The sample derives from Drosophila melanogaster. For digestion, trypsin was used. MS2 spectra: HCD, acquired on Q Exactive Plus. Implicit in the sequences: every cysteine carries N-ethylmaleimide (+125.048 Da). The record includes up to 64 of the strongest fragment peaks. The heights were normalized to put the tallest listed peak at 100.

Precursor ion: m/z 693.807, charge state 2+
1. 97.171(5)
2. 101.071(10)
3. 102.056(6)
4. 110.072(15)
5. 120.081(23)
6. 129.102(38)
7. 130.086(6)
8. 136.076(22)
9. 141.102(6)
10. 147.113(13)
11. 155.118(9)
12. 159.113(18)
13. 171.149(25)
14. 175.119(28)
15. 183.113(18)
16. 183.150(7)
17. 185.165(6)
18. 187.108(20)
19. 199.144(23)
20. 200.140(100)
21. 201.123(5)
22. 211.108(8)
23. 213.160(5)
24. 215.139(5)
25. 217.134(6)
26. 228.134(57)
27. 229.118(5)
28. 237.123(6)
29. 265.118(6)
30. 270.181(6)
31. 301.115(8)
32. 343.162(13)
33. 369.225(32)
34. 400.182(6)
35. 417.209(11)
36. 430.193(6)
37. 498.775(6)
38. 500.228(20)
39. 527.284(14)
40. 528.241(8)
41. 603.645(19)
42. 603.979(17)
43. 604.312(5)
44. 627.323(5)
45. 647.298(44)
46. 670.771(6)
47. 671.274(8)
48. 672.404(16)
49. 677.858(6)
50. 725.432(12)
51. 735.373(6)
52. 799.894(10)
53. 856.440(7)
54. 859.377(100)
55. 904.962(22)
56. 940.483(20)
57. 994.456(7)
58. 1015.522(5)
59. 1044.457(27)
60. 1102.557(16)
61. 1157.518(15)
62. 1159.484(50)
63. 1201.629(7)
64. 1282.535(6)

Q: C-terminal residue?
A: Arginine, written R.

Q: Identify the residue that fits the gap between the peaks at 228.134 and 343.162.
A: The gap equals 115.028 and corresponds to aspartate (D), which has a residue mass of 115.027.

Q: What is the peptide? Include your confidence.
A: NLDGQPDFPCR
ID confidence: very high

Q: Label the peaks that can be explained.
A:
y1: 175.119
y3: 500.228
y4: 647.298
y6: 859.377
y6++: 430.193
y8: 1044.457
y9: 1159.484
b2: 228.134
b3: 343.162
b4: 400.182
b5: 528.241
b2-NH3: 211.108
a2: 200.140
int LD-CO: 201.123
int LD: 229.118
int DGQ: 301.115
Imm-Q: 101.071
Imm-F: 120.081

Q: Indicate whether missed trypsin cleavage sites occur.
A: No, none.

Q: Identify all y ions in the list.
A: y1, y3, y4, y6, y8 and y9.

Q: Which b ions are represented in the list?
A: b2, b3, b4 and b5.